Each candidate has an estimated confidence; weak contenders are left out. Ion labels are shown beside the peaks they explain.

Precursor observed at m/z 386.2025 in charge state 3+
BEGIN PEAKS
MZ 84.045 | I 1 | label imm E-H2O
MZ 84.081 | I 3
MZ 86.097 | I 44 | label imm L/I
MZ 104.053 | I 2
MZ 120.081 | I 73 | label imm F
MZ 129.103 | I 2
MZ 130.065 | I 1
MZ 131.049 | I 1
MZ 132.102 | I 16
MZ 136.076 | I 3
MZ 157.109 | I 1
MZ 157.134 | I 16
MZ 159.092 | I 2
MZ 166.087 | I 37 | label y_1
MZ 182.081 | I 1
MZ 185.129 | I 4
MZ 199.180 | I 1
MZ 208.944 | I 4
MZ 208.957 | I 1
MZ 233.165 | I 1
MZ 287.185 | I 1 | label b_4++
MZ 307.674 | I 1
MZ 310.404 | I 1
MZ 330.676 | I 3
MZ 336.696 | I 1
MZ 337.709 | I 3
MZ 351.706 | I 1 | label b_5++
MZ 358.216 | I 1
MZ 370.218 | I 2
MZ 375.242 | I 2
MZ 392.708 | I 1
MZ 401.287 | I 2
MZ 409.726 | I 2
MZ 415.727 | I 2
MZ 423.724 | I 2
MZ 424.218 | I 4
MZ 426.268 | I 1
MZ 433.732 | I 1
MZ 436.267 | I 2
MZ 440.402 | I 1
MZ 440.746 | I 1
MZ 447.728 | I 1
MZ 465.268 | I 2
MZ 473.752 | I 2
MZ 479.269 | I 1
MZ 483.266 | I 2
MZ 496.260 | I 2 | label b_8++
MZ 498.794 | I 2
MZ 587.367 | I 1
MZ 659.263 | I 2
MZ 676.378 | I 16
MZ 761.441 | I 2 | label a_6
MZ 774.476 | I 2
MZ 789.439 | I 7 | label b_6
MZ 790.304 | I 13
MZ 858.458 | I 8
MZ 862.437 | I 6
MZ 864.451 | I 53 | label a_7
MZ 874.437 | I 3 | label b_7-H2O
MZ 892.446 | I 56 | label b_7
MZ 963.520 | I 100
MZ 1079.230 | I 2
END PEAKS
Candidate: RLFRESCVF
Certainty: 99%
Elemental formula: C52H81N15O13S | Theoretical neutral mass: 1155.5859 Da | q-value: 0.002

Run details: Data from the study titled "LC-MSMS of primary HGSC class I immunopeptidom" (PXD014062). Origin (species): Homo sapiens. Survey of the MHC class I immunopeptidome of primary high-grade serous ovarian cancer tumors to find tumor-specific antigens, including those from non-exonic and aberrantly expressed sequences. Each tumor was analysed separately, with some tumors injected twice; there are no treatment or control groups. The sample: material: ovarian tumor tissue; clinical group: high-grade serous ovarian carcinoma; extract: MHC class I immunoprecipitated peptides (W6/32). The analysis was done without digesting the sample with a protease. Instrument for these spectra: Q Exactive HF.